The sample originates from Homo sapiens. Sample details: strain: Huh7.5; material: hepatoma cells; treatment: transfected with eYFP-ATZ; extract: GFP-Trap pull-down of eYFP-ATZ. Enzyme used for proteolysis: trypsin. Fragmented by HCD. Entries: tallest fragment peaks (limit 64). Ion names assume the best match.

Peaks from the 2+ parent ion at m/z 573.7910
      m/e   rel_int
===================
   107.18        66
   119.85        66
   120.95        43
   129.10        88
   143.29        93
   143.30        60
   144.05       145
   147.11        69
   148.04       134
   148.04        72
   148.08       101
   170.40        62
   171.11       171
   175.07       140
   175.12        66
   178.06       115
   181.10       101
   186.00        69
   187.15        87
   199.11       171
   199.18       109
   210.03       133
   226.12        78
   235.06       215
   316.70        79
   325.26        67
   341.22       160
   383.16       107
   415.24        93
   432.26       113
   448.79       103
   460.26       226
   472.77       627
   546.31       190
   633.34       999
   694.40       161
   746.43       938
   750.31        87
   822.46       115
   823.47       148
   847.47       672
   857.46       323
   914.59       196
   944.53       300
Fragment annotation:
mz,ion
175.12,y1
432.26,y4
546.31,y5
633.34,y6
746.43,y7
847.47,y8
944.53,y9
472.77,y9^2+
415.24,y4-17
383.16,b4-18
175.07,a2
171.11,int GI
181.10,int PT-18
199.11,int PT
Assignment: DSPTLSNSGIR [0.99]
Modifications: none | Error: -0.2 ppm | Cleavages seen: 7 of 10